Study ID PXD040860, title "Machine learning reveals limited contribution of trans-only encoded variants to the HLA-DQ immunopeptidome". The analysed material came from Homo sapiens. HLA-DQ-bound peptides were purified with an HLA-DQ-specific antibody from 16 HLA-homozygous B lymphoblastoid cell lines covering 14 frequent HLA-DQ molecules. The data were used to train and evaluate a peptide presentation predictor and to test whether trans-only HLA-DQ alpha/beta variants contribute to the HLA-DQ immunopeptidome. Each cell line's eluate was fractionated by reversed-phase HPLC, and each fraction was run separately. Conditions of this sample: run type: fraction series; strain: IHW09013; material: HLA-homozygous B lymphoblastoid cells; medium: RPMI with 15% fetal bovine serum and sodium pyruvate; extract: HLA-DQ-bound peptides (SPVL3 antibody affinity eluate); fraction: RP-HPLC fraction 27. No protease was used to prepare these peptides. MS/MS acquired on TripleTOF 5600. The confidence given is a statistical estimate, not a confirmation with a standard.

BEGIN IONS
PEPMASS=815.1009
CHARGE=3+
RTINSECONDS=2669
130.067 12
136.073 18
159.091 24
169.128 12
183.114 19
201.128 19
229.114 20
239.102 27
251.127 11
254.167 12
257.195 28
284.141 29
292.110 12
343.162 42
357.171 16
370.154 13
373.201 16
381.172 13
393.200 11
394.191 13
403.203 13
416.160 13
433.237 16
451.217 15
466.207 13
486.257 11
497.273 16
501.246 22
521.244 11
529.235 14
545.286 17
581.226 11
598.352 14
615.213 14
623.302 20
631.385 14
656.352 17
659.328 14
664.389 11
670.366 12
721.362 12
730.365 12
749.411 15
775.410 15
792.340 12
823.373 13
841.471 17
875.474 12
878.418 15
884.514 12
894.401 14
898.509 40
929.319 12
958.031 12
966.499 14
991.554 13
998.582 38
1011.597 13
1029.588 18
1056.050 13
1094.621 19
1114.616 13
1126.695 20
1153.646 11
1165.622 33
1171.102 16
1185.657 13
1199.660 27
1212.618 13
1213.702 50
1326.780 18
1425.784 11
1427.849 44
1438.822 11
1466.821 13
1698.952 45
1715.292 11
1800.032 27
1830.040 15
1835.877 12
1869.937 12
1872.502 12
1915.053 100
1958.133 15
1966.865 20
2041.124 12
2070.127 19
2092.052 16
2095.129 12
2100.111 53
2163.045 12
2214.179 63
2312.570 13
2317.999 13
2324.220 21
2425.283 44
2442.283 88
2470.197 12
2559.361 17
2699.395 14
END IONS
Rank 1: LDNWDTLASTLSKVREQLGPVT
ID confidence: near certain
Modified residues: none | Monoisotopic mass: 2442.2755 Da | Mass error: +2.2 ppm | Bonds covered: 13 of 21 | Protein's organism: Bos taurus | Neutral mass: 2442.281 Da | Stretches of unproven order: L7-S9, V14-L18, G19-V21
Peak identities:
mz,ion
373.20,y4+
998.58,y9+
1126.70,y10+
1213.70,y11+
1326.78,y12+
1427.85,y13+
1698.95,y16+
1800.03,y17+
1915.05,y18+
958.03,y18++
1165.62,y21++
229.11,b2+
343.16,b3+
529.24,b4+
2324.22,b21+
598.35,y11-H2O++
749.41,y14-NH3++
841.47,y16-NH3++
1212.62,b11-H2O+
1056.05,b19-NH3++
1153.65,b21-H2O++
201.13,a2+
501.25,a4+
416.16,int. DNW
159.09,immonium W